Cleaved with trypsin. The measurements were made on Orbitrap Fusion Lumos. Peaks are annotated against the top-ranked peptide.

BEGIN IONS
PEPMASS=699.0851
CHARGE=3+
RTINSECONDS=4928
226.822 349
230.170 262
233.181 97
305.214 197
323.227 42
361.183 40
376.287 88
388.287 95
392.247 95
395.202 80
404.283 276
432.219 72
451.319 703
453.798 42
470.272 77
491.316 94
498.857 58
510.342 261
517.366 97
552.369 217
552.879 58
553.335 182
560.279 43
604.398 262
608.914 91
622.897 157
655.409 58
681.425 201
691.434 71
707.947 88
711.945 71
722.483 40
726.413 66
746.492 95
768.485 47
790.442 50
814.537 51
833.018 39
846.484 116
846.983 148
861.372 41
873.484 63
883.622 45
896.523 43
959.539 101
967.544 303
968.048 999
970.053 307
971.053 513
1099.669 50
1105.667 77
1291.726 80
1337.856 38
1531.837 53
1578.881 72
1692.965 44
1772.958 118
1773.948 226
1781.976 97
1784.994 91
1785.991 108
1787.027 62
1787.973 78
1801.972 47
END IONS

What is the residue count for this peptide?
It contains 14 residues.

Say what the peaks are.
y3: 361.18
y4: 432.22
y5: 560.28
y7: 1105.67
y7++: 553.34
y9: 1291.73
y12: 1578.88
y13++: 846.48
b1: 404.28
b2: 517.37
b3: 604.40
b4: 691.43
b8++: 711.95
b9++: 768.49
a1: 376.29
cleaved tag: 305.21
y13++ 13C: 846.98

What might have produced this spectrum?
[TMTpro]-VLSSIADK[TMTpro]LQAGER 99%

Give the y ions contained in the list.
y3, y4, y5, y7, y9, y12 and y13.